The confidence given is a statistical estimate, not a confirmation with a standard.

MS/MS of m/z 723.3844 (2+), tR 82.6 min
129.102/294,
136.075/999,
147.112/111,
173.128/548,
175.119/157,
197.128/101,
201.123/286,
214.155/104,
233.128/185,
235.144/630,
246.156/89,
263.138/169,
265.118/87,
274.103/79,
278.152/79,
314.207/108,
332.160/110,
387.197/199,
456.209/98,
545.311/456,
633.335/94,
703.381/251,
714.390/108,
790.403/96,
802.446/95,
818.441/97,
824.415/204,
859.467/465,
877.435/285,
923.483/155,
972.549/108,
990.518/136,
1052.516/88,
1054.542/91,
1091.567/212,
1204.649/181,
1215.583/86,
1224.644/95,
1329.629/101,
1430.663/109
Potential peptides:
1) SLGDTIGVGTPGIMK (very strong, 99%)
Molecular formula: C62H108N16O21S; Theoretical neutral mass: 1444.7596 Da; Share of listed intensity explained: 36%; Backbone bonds with an ion: 8 of 14; Species: Homo sapiens; Observed mass: 1444.754 Da; Termini: one end was not made by the enzyme; Stretches of unproven order: S1-L2, G3-T5, G9-T10, P11-I13
Interpreted peaks:
  147.112 y1
  278.152 y2
  545.311 y5
  703.381 y7
  802.446 y8
  859.467 y9
  972.549 y10
  201.123 b2
  129.102 y1-H2O
  456.209 b5-H2O
  173.128 a2
  274.103 int. GDT

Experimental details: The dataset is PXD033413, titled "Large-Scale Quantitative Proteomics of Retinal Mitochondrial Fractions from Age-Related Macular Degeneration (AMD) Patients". Organism(s): Homo sapiens. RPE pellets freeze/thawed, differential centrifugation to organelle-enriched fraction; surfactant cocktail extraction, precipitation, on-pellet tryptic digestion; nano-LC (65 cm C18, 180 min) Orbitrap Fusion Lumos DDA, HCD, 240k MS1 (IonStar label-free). Experimental condition: material: retinal pigment epithelium, organelle-enriched fraction; clinical group: no AMD (Minnesota Grading System stage 1). Digestion protease: trypsin. The instrument was Orbitrap Fusion Lumos.